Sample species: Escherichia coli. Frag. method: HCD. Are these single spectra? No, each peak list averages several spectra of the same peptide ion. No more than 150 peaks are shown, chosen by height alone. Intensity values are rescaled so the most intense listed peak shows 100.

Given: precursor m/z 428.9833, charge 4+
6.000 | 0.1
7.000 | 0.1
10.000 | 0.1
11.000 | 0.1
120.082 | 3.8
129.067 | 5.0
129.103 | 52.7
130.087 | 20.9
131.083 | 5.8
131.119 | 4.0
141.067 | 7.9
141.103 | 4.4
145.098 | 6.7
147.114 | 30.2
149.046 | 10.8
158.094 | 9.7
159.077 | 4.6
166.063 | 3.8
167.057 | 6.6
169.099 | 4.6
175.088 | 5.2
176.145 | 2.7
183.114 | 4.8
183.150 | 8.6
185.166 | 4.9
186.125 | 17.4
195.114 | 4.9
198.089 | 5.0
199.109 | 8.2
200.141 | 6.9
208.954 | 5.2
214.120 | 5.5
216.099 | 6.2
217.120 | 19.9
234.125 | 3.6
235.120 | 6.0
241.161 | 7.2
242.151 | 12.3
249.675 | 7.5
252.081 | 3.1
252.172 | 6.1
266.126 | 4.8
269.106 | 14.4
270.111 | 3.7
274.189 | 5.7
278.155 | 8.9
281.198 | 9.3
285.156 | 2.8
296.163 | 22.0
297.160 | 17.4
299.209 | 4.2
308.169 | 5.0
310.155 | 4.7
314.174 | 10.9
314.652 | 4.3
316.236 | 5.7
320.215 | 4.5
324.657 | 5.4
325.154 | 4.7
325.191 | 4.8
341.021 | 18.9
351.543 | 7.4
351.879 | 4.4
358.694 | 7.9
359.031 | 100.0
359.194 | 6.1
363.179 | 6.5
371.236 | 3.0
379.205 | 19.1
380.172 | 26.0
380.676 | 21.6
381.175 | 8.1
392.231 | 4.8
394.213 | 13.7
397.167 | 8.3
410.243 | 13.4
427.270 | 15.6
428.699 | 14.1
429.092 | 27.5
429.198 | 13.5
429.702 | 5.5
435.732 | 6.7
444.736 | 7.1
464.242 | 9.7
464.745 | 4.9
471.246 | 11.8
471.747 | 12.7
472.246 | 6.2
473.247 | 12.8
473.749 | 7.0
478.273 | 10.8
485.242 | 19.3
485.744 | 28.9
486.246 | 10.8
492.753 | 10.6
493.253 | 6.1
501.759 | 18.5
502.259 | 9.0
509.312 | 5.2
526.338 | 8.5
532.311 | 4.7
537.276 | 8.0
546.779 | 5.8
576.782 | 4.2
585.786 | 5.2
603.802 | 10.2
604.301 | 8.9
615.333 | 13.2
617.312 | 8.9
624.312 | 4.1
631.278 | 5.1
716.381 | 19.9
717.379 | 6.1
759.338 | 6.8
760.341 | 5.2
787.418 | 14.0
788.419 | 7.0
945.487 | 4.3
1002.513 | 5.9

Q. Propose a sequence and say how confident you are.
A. GKLQVNAGGTATHVTMK
Conf.: 0.99

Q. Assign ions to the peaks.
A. y1 = 147.11, y2 = 278.16, y3 = 379.21, y4 = 478.27, y5 = 615.33, y5^2 = 308.17, y6 = 716.38, y6^2 = 358.69, y7 = 787.42, y7^2 = 394.21, y8^2 = 444.74, y9 = 945.49, y9^2 = 473.25, y10 = 1002.51, y10^2 = 501.76, y11^2 = 537.28, b2 = 186.13, b3 = 299.21, b4 = 427.27, b5 = 526.34, y1-H2O = 129.10, y1-NH3 = 130.09, y8-H2O^2 = 435.73, y9-H2O^2 = 464.24, y10-H2O^2 = 492.75, y12-NH3^2 = 585.79, b2-NH3 = 169.10, b3-H2O = 281.20, b3-H2O^2 = 141.10, b4-NH3 = 410.24, b5-NH3 = 509.31, internal-GGT-H2O = 198.09, internal-GGT = 216.10, internal-VNA = 285.16, internal-ATH = 310.16, y6^2 isotope = 359.19, y9-H2O^2 isotope = 464.75, y9^2 isotope = 473.75, y10-H2O^2 isotope = 493.25, y10^2 isotope = 502.26, y6 isotope = 717.38, y7 isotope = 788.42